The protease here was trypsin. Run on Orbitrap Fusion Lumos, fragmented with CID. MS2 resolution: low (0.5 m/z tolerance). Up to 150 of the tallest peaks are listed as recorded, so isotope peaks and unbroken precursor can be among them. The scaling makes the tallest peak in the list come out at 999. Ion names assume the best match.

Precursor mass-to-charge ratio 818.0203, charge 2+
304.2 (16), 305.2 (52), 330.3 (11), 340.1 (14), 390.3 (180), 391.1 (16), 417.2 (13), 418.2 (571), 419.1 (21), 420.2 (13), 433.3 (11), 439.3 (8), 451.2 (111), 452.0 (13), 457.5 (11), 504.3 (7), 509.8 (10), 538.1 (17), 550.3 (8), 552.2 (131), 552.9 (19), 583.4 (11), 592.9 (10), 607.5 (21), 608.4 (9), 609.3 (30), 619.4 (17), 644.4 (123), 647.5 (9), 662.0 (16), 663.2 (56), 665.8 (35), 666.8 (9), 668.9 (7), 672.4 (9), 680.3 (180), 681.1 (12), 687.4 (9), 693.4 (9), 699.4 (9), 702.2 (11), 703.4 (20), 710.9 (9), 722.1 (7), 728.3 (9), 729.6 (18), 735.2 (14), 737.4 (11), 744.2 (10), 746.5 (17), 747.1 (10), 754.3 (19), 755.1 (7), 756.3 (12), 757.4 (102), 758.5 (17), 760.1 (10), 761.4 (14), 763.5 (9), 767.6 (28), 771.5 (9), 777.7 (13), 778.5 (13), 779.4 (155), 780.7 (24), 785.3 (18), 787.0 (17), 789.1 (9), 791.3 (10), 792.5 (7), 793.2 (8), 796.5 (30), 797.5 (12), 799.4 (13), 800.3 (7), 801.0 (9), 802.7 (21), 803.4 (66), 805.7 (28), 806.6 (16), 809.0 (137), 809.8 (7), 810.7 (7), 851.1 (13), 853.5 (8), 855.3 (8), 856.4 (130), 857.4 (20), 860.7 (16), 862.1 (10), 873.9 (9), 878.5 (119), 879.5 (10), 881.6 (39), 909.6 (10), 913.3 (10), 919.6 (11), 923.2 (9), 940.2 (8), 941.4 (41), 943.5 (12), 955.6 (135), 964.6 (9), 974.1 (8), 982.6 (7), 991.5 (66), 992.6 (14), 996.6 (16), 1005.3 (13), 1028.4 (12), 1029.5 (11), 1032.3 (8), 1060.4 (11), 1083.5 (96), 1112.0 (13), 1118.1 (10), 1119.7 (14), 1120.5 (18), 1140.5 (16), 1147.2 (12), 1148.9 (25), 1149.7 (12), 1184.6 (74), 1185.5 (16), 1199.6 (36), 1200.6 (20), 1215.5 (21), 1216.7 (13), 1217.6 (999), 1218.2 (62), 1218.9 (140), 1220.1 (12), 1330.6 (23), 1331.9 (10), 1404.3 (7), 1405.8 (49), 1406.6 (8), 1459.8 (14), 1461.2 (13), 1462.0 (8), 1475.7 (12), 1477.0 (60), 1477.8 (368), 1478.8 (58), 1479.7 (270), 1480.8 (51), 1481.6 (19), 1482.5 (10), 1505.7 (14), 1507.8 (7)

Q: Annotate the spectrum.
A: 390.3 a1 or y4++, 418.2 b1, 419.1 b1 iso1, 451.2 y1, 552.2 y2, 609.3 y8++, 644.4 b3, 663.2 y3-NH3, 680.3 y3, 681.1 y3 iso1, 757.4 b4, 758.5 b4 iso1, 779.4 y4, 809.0 prec-H2O++, 856.4 b5, 857.4 b5 iso1, 878.5 y5, 879.5 y5 iso1, 955.6 b6, 991.5 y6, 992.6 y6 iso1, 1083.5 b7, 1184.6 b8, 1185.5 b8 iso1, 1199.6 y8-H2O, 1217.6 y8

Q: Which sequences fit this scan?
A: (+304.21)-LPEIVVQTK(+304.21), confident, 99%

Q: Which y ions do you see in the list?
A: y1, y2, y3, y4, y5, y6 and y8.

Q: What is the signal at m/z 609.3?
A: At m/z 609.3 the ion is y8++, which denotes the last 8 residues (PEIVVQTK), charge 2+.

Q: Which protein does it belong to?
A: Probable D-lactate dehydrogenase, mitochondrial (LDHD, Q86WU2), residues 398 to 406.